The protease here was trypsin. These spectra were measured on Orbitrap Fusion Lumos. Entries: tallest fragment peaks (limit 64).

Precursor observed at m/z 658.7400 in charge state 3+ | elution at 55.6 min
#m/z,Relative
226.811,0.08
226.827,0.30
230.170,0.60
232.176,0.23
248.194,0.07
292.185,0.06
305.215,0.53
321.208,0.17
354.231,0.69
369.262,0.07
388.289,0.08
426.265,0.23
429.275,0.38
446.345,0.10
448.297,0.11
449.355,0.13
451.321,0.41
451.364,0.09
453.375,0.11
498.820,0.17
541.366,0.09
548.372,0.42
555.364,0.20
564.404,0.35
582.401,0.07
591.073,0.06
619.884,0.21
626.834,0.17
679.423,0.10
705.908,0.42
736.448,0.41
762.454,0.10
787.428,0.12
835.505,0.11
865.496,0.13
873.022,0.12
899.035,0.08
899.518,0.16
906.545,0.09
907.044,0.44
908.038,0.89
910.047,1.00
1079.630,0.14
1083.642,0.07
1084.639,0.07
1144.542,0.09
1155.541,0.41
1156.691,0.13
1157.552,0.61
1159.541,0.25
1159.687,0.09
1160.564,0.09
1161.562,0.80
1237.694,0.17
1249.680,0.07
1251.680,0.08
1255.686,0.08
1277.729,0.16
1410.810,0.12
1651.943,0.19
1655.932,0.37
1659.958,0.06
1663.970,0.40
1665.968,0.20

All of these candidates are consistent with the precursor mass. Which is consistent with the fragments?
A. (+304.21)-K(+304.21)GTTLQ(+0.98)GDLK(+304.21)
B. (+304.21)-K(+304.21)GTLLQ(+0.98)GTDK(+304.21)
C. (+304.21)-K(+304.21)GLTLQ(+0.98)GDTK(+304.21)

Best fit: A

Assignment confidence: confident, 99%
Assigned peaks:
305.215 intact tag
369.262 b1++
448.297 b3++
451.321 y1+
498.820 b4++
555.364 b5++
564.404 y2+
619.884 b6++
705.908 b8++
736.448 y4+
762.454 b9++
865.496 y5+
1079.630 y7+
1237.694 y9+
1410.810 b8+